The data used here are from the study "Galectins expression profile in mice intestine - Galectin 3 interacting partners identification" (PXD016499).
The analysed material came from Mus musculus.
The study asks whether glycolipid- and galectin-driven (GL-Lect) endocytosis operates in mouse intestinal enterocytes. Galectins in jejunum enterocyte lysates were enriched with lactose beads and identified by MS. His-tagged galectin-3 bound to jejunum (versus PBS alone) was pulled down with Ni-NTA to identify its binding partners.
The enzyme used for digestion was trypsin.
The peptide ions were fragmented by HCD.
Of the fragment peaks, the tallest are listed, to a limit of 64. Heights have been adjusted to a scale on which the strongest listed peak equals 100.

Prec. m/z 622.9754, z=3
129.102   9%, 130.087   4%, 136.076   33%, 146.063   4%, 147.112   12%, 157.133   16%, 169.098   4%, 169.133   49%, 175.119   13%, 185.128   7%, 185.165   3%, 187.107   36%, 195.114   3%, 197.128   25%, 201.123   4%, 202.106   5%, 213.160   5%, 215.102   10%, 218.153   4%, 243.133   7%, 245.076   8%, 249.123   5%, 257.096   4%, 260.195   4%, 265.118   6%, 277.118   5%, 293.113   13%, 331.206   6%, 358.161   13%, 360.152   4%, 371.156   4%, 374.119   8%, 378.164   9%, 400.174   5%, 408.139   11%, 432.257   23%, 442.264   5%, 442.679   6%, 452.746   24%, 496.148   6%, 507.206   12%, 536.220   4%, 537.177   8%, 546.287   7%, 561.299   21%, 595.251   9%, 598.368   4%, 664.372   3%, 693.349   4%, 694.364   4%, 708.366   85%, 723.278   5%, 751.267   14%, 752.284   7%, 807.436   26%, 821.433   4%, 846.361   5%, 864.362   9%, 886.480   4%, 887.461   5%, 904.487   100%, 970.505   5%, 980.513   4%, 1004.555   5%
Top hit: DVYEDELVPVFETVGR [high, 99%]
Modifications: none; Calculated mass: 1865.9047 Da; Share of listed intensity explained: 75%; Backbone bonds with an ion: 11 of 15; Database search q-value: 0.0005; From protein: RNA-binding protein 47 (Rbm47, Q91WT8); Position in protein: 81-96
Ion assignments:
136.076	immonium Y
169.133	internal-VP-CO
175.119	y1
185.165	internal-LV-CO
187.107	a2
197.128	internal-VP
201.123	internal-TV
213.160	internal-LV
215.102	b2
243.133	internal-EL
245.076	internal-ED
249.123	internal-FE-CO
265.118	internal-YE-CO
277.118	internal-FE
293.113	internal-YE
331.206	y3
358.161	internal-DEL
360.152	b3-H2O
374.119	internal-EDE
378.164	b3
408.139	internal-YED
432.257	y4
452.746	y8++
507.206	b4
561.299	y5
708.366	y6
807.436	y7
864.362	b7
886.480	y8-H2O
887.461	y8-NH3
904.487	y8